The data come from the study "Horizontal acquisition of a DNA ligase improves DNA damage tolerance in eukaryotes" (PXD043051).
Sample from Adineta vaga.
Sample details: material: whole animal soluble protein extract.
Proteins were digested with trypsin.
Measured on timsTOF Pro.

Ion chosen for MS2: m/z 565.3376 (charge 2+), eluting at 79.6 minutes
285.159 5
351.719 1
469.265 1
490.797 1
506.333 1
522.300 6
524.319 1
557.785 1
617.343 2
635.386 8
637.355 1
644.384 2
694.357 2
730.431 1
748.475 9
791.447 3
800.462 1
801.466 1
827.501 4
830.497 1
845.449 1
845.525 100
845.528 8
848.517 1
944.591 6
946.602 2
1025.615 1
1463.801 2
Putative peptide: NAVPLLSIFR
How sure: 99%
Lower-ranked matches: nothing close
Modifications: none; Molecular formula: C53H88N14O13; Theoretical neutral mass: 1128.6655 Da; Error: -4.3 ppm; Matched intensity: 78%; Bonds covered: 5 of 9; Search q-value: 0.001; Protein match: EF-hand domain-containing protein (XAT740_LOCUS36366, A0A815P1L7); Protein positions: 135-144; Order not fixed by the main ion series: N1-A2, S7-R10
Ions assigned: 522.30 is y4 | 635.39 is y5 | 748.48 is y6 | 845.53 is y7 | 944.59 is y8 | 285.16 is b3 | 827.50 is y7-H2O